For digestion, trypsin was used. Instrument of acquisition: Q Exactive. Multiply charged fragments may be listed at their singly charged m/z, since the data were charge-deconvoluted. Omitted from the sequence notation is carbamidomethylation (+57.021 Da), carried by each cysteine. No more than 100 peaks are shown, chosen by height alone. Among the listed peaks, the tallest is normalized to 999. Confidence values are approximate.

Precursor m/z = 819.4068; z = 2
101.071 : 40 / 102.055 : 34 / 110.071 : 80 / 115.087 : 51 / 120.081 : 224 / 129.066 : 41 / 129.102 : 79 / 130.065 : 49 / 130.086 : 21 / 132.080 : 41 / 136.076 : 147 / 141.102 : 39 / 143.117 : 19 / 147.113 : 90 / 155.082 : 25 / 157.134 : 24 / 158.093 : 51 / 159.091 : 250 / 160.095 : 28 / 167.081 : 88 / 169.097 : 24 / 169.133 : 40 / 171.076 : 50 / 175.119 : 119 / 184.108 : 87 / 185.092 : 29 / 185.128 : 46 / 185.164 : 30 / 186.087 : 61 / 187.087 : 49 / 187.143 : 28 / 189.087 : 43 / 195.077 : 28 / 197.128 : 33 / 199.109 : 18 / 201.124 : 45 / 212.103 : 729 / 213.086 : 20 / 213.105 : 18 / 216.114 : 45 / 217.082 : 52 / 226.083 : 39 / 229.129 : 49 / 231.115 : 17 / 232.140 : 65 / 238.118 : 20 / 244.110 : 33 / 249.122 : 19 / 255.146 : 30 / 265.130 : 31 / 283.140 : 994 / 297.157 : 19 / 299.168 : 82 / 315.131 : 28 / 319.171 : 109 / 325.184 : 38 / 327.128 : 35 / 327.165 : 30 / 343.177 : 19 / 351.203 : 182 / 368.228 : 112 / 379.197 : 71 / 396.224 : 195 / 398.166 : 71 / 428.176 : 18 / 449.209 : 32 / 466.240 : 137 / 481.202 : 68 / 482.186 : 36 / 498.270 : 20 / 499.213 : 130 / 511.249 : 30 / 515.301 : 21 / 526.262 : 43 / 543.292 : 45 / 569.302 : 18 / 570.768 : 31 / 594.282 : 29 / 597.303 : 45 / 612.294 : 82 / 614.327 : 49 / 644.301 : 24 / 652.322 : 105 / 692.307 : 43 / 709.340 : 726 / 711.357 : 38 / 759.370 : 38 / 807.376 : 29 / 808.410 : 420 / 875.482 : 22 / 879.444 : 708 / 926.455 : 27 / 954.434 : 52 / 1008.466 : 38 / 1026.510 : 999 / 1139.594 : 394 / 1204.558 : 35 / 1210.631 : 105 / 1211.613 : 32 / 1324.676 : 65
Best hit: TDPNALFAVGWFSGR, probability 99%
Calculated monoisotopic mass: 1636.7998 Da; Intensity explained: 77%; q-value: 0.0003; Neutral mass: 1636.799 Da; Residues whose order the peaks leave open: T1-D2
What each peak is:
120.081 → imm. F
157.134 → int. AL-28
158.093 → y1-17
159.091 → imm. W
160.095 → imm. W 13C
175.119 → y1
184.108 → int. PN-28
185.092 → int. DP-28
185.128 → int. AL
186.087 → int. NA
189.087 → a2
212.103 → int. PN
213.086 → int. DP
213.105 → int. PN 13C
216.114 → int. GW-28
217.082 → b2
232.140 → y2
244.110 → int. GW
283.140 → int. PNA
299.168 → int. NAL
319.171 → y3
327.128 → int. DPN
343.177 → int. VGW
396.224 → int. PNAL
398.166 → int. DPNA
428.176 → b4
449.209 → y4-17
466.240 → y4
481.202 → b5-18
482.186 → b5-17
499.213 → b5
543.292 → int. PNALF
594.282 → b6-18
597.303 → y11-17(2+)
612.294 → b6
614.327 → int. PNALFA
652.322 → y5
692.307 → y6-17
709.340 → y6
759.370 → b7
808.410 → y7
879.444 → y8
1026.510 → y9
1139.594 → y10
1210.631 → y11
1324.676 → y12